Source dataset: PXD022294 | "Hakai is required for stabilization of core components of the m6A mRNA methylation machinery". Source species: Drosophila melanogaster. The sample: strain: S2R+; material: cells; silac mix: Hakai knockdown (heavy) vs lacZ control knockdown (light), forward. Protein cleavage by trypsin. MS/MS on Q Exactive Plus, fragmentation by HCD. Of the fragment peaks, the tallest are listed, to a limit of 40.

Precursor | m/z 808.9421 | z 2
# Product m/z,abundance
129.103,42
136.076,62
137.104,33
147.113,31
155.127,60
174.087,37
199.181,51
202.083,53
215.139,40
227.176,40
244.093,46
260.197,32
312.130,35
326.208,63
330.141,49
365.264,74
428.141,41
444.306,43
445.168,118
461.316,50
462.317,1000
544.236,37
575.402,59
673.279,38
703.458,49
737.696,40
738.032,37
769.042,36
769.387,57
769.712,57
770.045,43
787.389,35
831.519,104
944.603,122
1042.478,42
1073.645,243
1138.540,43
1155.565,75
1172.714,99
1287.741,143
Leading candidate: NSQDVELQQLPPLK[+8.0142]
Confidence in the match: 0.99
Alternative assignments: none in contention
Intensity explained: 78%
Bonds covered: 11 of 13
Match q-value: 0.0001
Source protein: Widerborst, isoform H (wdb, A0A6F7R657)
Residues: 218-231
Observed mass: 1615.870 Da
Peak assignments: y1 (155.127) | a2 (174.087) | b2 (202.083) | int QD (244.093) | b3-H2O (312.130) | b3 (330.141) | y3 (365.264) | b4-NH3 (428.141) | y4-H2O (444.306) | b4 (445.168) | y4 (462.317) | b5 (544.236) | y5 (575.402) | b6 (673.279) | y6 (703.458) | y7 (831.519) | y8 (944.603) | b9 (1042.478) | y9 (1073.645) | b10-NH3 (1138.540) | b10 (1155.565) | y10 (1172.714) | y11 (1287.741)